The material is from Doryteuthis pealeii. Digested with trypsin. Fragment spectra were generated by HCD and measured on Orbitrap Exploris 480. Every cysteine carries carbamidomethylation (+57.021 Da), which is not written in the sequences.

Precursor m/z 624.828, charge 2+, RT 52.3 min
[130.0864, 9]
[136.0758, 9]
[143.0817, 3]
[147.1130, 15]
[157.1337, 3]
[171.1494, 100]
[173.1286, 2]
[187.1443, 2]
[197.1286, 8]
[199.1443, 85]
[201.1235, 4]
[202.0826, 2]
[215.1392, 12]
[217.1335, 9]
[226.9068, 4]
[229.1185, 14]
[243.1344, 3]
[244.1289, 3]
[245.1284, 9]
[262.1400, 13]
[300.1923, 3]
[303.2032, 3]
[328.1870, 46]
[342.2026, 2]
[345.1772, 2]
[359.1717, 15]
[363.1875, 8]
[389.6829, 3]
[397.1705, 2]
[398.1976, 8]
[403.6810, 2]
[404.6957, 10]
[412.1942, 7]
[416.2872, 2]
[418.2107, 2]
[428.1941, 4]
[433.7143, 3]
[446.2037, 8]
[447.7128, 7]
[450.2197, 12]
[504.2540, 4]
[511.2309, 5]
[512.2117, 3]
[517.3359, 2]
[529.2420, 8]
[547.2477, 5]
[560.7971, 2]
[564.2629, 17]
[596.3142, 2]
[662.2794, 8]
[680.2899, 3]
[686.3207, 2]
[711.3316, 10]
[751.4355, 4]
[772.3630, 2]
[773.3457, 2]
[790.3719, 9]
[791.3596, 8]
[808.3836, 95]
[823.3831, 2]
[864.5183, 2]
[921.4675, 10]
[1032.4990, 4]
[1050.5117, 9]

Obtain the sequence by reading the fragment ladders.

Precursor record: m/z 624.828 | charge 2+ | neutral mass 1247.641 Da.

y ions read from the C-terminal end; the starting point is water plus a proton (19.018):
y1 147.1130: +128.0952 = K
y2 262.1400: +115.0270 = a mass that would fit D
y3 363.1875: +101.0475 = T
y4 450.2197: +87.0322 = S
y5 564.2629: +114.0432 = N
y6 711.3316: +147.0687 = F
y7 808.3836: +97.0520 = P
y8 921.4675: +113.0839 = L/I
y9 1050.5117: +129.0442 = E
Between the last y ion and the whole peptide (MH+): 198.14 = a mass that would fit V + V

b ions in order from the N-terminus, measured from a proton (1.007):
b2 199.1443: +198.1370 = a mass that would fit V + V
b3 328.1870: +129.0427 = E

These steps get as far as <198.1370>ELPFNST<115.0270>K, leaving the gaps open. Leu and Ile weigh the same, so both are written L.

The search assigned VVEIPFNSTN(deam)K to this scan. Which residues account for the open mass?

Gap 198.1370 -> VV (198.137)
Gap 115.0270 -> N(deam) (115.027)
The peptide's calculated mass is 1247.640 Da.

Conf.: high, 99%
Peak identities: y1-NH3 at 130.0864; y1 at 147.1130; a2 at 171.1494; b2 at 199.1443; internal VE-CO at 201.1235; internal NS at 202.0826; internal EI-CO at 215.1392; internal PF-CO at 217.1335; internal VE at 229.1185; internal EI at 243.1344; y2-H2O at 244.1289; internal PF at 245.1284; y2 at 262.1400; a3 at 300.1923; b3 at 328.1870; internal VEI at 342.2026; y3-H2O at 345.1772; internal PFN at 359.1717; y3 at 363.1875; y7^2 at 404.6957; internal PFNS at 446.2037; y4 at 450.2197; internal PFNST at 547.2477; y5 at 564.2629; internal PFNSTN(deam) at 662.2794; y6 at 711.3316; y7-H2O at 790.3719; y7-NH3 at 791.3596; y7 at 808.3836; y8 at 921.4675; y9-H2O at 1032.4990; y9 at 1050.5117